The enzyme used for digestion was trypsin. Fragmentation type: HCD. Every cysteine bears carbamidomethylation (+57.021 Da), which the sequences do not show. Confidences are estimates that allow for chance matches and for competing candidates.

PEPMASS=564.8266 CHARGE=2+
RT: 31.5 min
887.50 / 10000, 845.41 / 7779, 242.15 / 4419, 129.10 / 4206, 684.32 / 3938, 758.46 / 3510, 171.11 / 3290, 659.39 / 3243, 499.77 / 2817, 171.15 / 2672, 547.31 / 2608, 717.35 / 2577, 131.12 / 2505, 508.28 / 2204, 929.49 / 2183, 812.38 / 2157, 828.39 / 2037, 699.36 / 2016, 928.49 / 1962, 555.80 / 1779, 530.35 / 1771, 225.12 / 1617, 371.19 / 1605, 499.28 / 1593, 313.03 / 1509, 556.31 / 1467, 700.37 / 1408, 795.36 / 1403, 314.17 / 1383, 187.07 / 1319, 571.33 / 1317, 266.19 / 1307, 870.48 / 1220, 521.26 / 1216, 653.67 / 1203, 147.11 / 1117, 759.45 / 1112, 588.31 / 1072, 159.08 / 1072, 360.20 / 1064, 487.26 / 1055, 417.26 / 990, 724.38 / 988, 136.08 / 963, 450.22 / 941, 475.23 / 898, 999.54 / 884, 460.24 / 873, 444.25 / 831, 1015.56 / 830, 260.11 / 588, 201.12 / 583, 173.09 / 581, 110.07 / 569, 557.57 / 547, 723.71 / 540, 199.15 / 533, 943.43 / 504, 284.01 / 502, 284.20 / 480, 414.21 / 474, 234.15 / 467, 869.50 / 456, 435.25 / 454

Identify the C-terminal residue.
Lysine (K).

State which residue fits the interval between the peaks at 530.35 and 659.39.
Difference 129.04, in line with glutamate (E) (residue mass 129.04).

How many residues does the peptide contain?
Number of residues: 9.

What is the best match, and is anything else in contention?
LQEVEIRNK
Chance of being right: 0.99
Other candidates: none

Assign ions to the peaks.
129.10  y(1)-H2O
147.11  y(1)
225.12  b(2)-NH3
242.15  b(2)
371.19  b(3)
417.26  y(3)
435.25  y(7)-H2O++
444.25  y(7)++
499.28  y(8)-H2O++
499.77  y(8)-NH3++
508.28  y(8)++
530.35  y(4)
556.31  precursor-NH3++
659.39  y(5)
758.46  y(6)
869.50  y(7)-H2O
870.48  y(7)-NH3
887.50  y(7)
1015.56  y(8)

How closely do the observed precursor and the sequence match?
With a calculated m/z of 564.8222, the error comes to +7.8 ppm.

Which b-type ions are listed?
b2 and b3.

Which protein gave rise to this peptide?
Homer protein homolog 1 (HOMER1, Q86YM7), residues 291 to 299.

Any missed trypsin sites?
1 in total, after R7.